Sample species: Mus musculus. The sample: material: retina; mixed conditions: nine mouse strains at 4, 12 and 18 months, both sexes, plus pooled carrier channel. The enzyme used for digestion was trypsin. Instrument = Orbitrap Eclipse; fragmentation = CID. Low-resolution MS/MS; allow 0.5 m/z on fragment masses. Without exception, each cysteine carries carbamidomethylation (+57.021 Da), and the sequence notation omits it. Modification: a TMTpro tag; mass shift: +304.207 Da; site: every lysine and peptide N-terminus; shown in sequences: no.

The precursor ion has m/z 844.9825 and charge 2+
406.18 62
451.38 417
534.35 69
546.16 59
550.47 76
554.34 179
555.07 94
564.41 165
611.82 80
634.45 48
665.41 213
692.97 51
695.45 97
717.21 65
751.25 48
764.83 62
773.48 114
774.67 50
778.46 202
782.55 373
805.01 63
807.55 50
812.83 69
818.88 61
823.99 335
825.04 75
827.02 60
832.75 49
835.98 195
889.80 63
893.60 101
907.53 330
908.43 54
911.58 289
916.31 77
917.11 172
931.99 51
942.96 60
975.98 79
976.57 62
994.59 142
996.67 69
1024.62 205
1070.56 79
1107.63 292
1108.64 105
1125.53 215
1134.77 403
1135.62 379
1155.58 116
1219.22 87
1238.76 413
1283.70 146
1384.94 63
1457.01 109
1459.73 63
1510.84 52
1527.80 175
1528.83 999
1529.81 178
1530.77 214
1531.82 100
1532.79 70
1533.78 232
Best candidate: TQMLESMIK
Reliability: almost certain
Formula: C61[13C]14H131N13[15N]4O21S2
Calculated mass: 1687.9498 Da
Share of listed intensity explained: 44%
Source protein: Pyruvate kinase PKM (Pkm, P52480)
Position in protein: 328-336
Precursor neutral mass: 1687.950 Da
Peptide ends: one end was not made by the enzyme
Order not fixed by the main ion series: none
Annotated peaks:
406.18 62 b1
451.38 417 y1
534.35 69 b2
546.16 59 ?
550.47 76 ?
554.34 179 ?
555.07 94 ?
564.41 165 y2
611.82 80 ?
634.45 48 ?
665.41 213 b3
692.97 51 ?
695.45 97 y3
717.21 65 ?
751.25 48 ?
764.83 62 ?
773.48 114 ?
774.67 50 ?
778.46 202 b4
782.55 373 y4
805.01 63 ?
807.55 50 ?
812.83 69 ?
818.88 61 ?
823.99 335 ?
825.04 75 ?
827.02 60 ?
832.75 49 ?
835.98 195 prec-H2O++
889.80 63 ?
893.60 101 y5-H2O
907.53 330 b5
908.43 54 b5 iso1
911.58 289 y5
916.31 77 ?
917.11 172 ?
931.99 51 ?
942.96 60 ?
975.98 79 ?
976.57 62 b6-H2O
994.59 142 b6
996.67 69 ?
1024.62 205 y6
1070.56 79 ?
1107.63 292 b7-H2O
1108.64 105 b7-H2O iso1
1125.53 215 b7
1134.77 403 ?
1135.62 379 ?
1155.58 116 y7
1219.22 87 ?
1238.76 413 b8
1283.70 146 y8
1384.94 63 ?
1457.01 109 ?
1459.73 63 ?
1510.84 52 ?
1527.80 175 ?
1528.83 999 ?
1529.81 178 ?
1530.77 214 ?
1531.82 100 ?
1532.79 70 ?
1533.78 232 ?